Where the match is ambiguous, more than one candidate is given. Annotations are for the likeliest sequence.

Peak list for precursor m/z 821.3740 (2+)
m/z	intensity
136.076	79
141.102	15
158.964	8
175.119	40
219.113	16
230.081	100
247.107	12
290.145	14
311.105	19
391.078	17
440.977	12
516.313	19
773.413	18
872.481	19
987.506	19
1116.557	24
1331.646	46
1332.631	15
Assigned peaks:
m/z 175.12: y1
m/z 290.15: y2
m/z 516.31: y4
m/z 773.41: y6
m/z 872.48: y7
m/z 987.51: y8
m/z 1116.56: y9
m/z 1331.65: y11
m/z 311.11: b2
m/z 247.11: b2-CH4SO
m/z 136.08: immonium Y
Leading candidate: YM[+15.9949]SQEDVQELLDR
Certainty: 0.99
Lower-ranked matches: none found
Modified residues: oxidation on M2; Calculated mass: 1640.7352 Da; Precursor mass error: -1.1 ppm; Share of listed intensity explained: 63%; Cleavages seen: 8 of 12; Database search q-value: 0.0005; Observed mass: 1640.733 Da; Stretches of unproven order: Y1-M2, S3-Q4, Q8-E9

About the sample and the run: Taxonomy: Rattus norvegicus. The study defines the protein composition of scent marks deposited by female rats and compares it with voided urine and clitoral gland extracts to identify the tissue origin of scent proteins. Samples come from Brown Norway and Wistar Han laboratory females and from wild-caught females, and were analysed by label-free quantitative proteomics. Recorded for this sample: method: nanoLC-MS/MS, data-dependent acquisition, label-free. Digestion protease: trypsin.